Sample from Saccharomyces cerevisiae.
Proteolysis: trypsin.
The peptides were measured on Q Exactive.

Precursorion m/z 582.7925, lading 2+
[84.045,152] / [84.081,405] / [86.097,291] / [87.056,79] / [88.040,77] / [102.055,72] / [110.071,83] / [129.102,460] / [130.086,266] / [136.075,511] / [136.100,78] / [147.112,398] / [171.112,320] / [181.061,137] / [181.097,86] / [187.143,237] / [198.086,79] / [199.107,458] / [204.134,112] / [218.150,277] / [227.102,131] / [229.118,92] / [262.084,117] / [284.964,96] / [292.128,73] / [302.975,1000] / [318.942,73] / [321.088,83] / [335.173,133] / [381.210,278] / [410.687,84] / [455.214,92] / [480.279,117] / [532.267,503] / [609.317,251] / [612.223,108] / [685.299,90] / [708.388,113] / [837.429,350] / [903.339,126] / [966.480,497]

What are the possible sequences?
- TPEEVEVYAK: 99%

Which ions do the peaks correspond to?
m/z 147.112: y1
m/z 218.150: y2
m/z 381.210: y3
m/z 480.279: y4
m/z 609.317: y5
m/z 708.388: y6
m/z 837.429: y7
m/z 966.480: y8
m/z 532.267: y9++
m/z 199.107: b2
m/z 685.299: b6
m/z 129.102: y1-H2O
m/z 130.086: y1-NH3
m/z 181.097: b2-H2O
m/z 171.112: a2
m/z 227.102: internal-PE
m/z 229.118: internal-EV
m/z 455.214: internal-PEEV
m/z 84.045: Imm-E-H2O
m/z 84.081: Imm-K-NH3
m/z 102.055: Imm-E
m/z 136.075: Imm-Y